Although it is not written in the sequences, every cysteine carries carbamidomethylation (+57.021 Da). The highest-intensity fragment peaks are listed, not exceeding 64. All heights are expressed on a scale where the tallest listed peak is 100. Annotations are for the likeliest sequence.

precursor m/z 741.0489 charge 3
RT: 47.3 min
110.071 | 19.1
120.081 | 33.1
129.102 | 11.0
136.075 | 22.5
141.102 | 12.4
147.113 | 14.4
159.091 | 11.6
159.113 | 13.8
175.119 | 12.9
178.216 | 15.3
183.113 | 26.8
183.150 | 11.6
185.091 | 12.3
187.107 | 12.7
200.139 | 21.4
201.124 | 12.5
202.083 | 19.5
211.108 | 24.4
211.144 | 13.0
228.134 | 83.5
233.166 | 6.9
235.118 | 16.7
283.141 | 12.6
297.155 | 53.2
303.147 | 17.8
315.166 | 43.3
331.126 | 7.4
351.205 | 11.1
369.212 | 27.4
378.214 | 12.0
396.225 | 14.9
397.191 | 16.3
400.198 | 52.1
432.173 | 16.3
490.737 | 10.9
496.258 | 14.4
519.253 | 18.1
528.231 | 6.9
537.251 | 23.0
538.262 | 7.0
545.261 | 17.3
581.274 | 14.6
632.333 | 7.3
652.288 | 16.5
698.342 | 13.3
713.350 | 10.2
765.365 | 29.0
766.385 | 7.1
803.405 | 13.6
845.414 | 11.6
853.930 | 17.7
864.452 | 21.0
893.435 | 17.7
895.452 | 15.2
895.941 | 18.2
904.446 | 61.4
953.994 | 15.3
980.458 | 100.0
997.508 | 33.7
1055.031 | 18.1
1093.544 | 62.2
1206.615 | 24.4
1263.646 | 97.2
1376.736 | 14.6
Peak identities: 303.147 (y2), 400.198 (y3), 537.251 (y4), 652.288 (y5), 765.365 (y6), 893.435 (y7), 980.458 (y8), 490.737 (y8²⁺), 1093.544 (y9), 1206.615 (y10), 1263.646 (y11), 632.333 (y11²⁺), 1376.736 (y12), 803.405 (y14²⁺), 853.930 (y15²⁺), 904.446 (y16²⁺), 953.994 (y17²⁺), 997.508 (y18²⁺), 228.134 (b2), 315.166 (b3), 845.414 (b8), 519.253 (y4-H2O), 538.262 (y9-H2O²⁺), 895.452 (y16-H2O²⁺), 895.941 (y16-NH3²⁺), 211.108 (b2-NH3), 297.155 (b3-H2O), 396.225 (b4-H2O), 713.350 (b7-H2O), 200.139 (a2), 159.113 (int(SV-CO)), 183.113 (int(VT-H2O)), 187.107 (int(SV)), 201.124 (int(VT)), 202.083 (int(NS)), 235.118 (int(HP)), 331.126 (int(TDN)), 432.173 (int(TTDN)), 110.071 (immonium H), 120.081 (immonium F)
Best match: INSVTTDNIGLLSQLDHPHF (very strong)
Calculated mass: 2220.1175 Da; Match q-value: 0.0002; Measured neutral mass: 2220.125 Da; Termini: one end was not made by the enzyme; Order taken from the database: I1-N2, D7-N8, H19-F20

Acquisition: The sample: run type: standard; material: synthetic tryptic peptide pool. Peptides were fragmented with HCD and the spectra were recorded on Orbitrap Fusion ETD. Origin: chemical peptide synthesis.